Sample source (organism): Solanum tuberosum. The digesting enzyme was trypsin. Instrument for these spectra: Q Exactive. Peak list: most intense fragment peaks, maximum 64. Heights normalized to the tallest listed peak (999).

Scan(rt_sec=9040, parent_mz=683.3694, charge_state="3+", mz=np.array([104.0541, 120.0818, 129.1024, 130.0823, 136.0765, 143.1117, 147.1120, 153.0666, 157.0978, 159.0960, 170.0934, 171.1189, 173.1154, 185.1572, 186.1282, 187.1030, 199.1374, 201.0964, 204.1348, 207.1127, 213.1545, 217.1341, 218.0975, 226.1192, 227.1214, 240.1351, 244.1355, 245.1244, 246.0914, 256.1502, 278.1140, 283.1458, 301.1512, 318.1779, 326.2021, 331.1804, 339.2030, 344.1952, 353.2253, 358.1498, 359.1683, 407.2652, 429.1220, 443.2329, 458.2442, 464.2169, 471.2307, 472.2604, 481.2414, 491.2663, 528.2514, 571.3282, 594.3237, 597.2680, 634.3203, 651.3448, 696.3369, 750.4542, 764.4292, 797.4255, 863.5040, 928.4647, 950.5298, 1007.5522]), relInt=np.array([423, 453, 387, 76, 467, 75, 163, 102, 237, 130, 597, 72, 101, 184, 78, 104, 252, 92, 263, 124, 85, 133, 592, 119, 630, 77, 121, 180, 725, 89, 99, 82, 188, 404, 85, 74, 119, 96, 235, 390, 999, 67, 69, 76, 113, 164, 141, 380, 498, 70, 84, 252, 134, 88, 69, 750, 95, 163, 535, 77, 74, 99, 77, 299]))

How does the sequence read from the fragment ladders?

With a charge of 3+, the precursor at m/z 683.3694 amounts to 2047.086 Da as a neutral molecule.

Start at 19.018 (water plus a proton) and follow the y series from the C-terminus:
y1 147.1120: +128.0942 = K
y2 204.1348: +57.0228 = G
y3 318.1779: +114.0431 = N
y4 481.2414: +163.0635 = Y
y5 594.3237: +113.0823 = L/I
y6 651.3448: +57.0211 = G
y7 764.4292: +113.0844 = L/I
y8 863.5040: +99.0748 = V
y9 950.5298: +87.0258 = S
y10 1007.5522: +57.0224 = G
Delta mass, final y ion to intact peptide (MH+): 1040.54 = a gap, not read here

The b ladder begins at 1.007 (a proton) and is read from the N-terminus:
b2 246.0914: +245.0841 = tentatively M + N, order unknown
b4 472.2604: +226.1690 = maybe L/I + L/I
b5 571.3282: +99.0678 = V
b7 797.4255: +226.0973 = tentatively E + P, order unknown
b8 928.4647: +131.0392 = M

Between the cleavages of b 928.4647 and y 1007.5522, by the precursor mass: 113.08 = L/I

Partial sequence: <245.0841><226.1690>V<226.0973>MLGSVLGLYNGK. Each L may be isoleucine.

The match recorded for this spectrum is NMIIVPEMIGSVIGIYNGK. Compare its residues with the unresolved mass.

Gap 245.0841 -> NM (245.083)
Gap 226.1690 -> II (226.168)
Gap 226.0973 -> PE (226.095)
Its calculated mass is 2047.085 Da, and the precursor gives 2047.086.

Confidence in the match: 99%
Annotated peaks:
m/z 104.0541: Imm-M
m/z 129.1024: y1-H2O
m/z 136.0765: Imm-Y
m/z 147.1120: y1
m/z 204.1348: y2
m/z 218.0975: a2
m/z 246.0914: b2
m/z 278.1140: YN internal
m/z 301.1512: y3-NH3
m/z 318.1779: y3
m/z 331.1804: a3
m/z 464.2169: y4-NH3
m/z 471.2307: PEMI internal
m/z 472.2604: b4
m/z 481.2414: y4
m/z 528.2514: PEMIG internal
m/z 571.3282: b5
m/z 594.3237: y5
m/z 634.3203: y6-NH3
m/z 651.3448: y6
m/z 764.4292: y7
m/z 797.4255: b7
m/z 863.5040: y8
m/z 928.4647: b8
m/z 950.5298: y9
m/z 1007.5522: y10